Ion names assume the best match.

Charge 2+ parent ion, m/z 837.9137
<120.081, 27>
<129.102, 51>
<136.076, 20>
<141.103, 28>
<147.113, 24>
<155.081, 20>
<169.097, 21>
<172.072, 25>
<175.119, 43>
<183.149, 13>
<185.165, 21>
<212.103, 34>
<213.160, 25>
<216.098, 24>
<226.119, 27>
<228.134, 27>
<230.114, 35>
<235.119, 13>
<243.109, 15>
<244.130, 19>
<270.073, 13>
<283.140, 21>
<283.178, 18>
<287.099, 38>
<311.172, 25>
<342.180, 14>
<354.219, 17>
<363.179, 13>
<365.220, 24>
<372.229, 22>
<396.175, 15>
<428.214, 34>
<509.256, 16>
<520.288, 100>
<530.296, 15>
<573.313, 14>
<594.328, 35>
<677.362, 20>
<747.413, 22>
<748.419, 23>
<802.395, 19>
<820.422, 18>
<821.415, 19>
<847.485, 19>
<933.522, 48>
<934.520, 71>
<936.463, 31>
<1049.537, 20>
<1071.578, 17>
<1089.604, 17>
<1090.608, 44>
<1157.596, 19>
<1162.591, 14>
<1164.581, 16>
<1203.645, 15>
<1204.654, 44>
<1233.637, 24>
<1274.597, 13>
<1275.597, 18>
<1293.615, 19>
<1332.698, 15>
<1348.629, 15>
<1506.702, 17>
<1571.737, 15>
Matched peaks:
120.081 Imm-F
129.102 y1-H2O
141.103 a2
147.113 y1
169.097 b2
212.103 int. PGG
216.098 int. SAG
226.119 b3
283.140 b4
311.172 int. PGGV
372.229 y4
530.296 y6
677.362 y7
802.395 y16++
936.463 y9
1049.537 y10
1164.581 y11
1275.597 y12-H2O
1293.615 y12
Matches: {"APGGVEDIC(+57.02)VFSAGPAK": "99%"}
PTMs: carbamidomethylation on C9
Formula: C73H115N19O24S
Theoretical neutral mass: 1673.8083 Da
Share of listed intensity explained: 29%
Backbone bonds with an ion: 12 of 16
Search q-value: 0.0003
Protein match: Probable electron transfer flavoprotein subunit beta (CIR1, A0ABP0DE42)
Measured neutral mass: 1673.813 Da

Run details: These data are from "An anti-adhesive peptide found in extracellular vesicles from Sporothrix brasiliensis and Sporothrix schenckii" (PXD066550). This sample is of Sporothrix sp. origin. Cleavage enzyme: trypsin. Instrument: Orbitrap Exploris 480; fragmentation: HCD.